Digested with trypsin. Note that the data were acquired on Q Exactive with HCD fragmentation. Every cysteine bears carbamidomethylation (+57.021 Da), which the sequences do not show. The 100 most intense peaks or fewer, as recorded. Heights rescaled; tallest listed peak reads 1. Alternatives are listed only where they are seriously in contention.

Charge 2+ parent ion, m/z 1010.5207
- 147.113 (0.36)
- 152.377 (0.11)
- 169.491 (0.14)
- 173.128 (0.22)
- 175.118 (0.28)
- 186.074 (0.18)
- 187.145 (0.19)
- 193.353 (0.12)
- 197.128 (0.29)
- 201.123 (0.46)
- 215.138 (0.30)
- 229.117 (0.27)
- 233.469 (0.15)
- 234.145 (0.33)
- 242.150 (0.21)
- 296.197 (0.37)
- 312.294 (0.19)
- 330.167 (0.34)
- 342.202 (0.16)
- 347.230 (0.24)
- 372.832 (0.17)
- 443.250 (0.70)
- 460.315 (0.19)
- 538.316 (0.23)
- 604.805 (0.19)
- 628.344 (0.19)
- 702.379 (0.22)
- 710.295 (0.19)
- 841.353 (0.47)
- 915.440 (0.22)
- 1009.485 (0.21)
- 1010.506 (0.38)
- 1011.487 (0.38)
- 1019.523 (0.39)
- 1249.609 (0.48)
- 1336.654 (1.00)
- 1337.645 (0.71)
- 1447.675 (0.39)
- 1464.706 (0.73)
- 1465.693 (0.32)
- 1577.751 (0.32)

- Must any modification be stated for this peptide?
  No reportable modification.

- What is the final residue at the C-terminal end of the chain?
  Residue: lysine (K).

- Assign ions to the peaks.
  147.113 -> y1 +K | 234.145 -> y2 +S | 347.230 -> y3 +L | 460.315 -> y4 +L | 1019.523 -> y9 | 1249.609 -> y11 +TE | 1336.654 -> y12 +S | 1464.706 -> y13 +Q | 215.138 -> b2 +IT | 443.250 -> b4 +VE | 1447.675 -> y13-NH3 | 197.128 -> b2-H2O | 296.197 -> b3-H2O | 538.316 -> b5-H2O | 187.145 -> a2 | 173.128 -> int TV-CO | 201.123 -> int TV | 229.117 -> int VE | 242.150 -> int LQ | 330.167 -> int TVE | 342.202 -> int VEL

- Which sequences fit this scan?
  ITVELQSTEEETAELLSK [99%]